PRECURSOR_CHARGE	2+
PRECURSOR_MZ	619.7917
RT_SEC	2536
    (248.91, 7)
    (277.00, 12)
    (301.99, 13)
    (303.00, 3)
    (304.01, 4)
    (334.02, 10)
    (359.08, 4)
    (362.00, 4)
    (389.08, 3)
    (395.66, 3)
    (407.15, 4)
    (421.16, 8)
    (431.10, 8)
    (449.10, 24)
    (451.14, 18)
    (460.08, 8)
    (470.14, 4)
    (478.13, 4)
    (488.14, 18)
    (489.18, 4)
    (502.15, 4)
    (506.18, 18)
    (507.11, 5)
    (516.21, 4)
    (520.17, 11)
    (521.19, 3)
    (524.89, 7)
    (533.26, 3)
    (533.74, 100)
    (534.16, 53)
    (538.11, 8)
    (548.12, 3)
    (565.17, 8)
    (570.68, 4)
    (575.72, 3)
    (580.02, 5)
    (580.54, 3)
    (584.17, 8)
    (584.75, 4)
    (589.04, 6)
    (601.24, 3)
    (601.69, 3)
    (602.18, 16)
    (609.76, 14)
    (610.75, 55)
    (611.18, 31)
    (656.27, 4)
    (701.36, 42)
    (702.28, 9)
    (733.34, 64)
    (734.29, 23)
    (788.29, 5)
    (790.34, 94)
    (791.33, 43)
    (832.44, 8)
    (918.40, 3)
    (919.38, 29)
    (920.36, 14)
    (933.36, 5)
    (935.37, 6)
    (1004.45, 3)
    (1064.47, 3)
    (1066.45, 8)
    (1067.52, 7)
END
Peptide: ATFEGPANFER
P(correct): 99%
Modifications: none
Chemical formula: C55H79N15O18
Calculated mass: 1237.5728 Da
Explained intensity: 65%
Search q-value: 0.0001
Marked peaks: {"y2": 304.01, "y3": 451.14, "y4": 565.17, "y6": 733.34, "y7": 790.34, "y7++": 395.66, "y8": 919.38, "y8++": 460.08, "y9": 1066.45, "y9++": 533.74, "b4": 449.10, "b5": 506.18, "b8": 788.29, "b9": 935.37, "b10": 1064.47, "y4-NH3": 548.12, "b3-H2O": 301.99, "b4-H2O": 431.10, "b5-H2O": 488.14, "b7-H2O": 656.27, "b9-NH3": 918.40, "a4": 421.16, "precursor-H2O++": 610.75, "b5-H2O isotope": 489.18, "b5 isotope": 507.11, "y6 isotope": 734.29, "y7 isotope": 791.33, "y8 isotope": 920.36}

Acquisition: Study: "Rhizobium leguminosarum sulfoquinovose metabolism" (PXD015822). Species sampled: Rhizobium cf. leguminosarum. Recorded for this sample: material: whole cell lysate; treatment: sulfoquinovose. Proteins were proteolysed with trypsin. MS2 spectra: CID, acquired on LTQ Orbitrap Elite. Fragment m/z values are accurate only to about 0.5.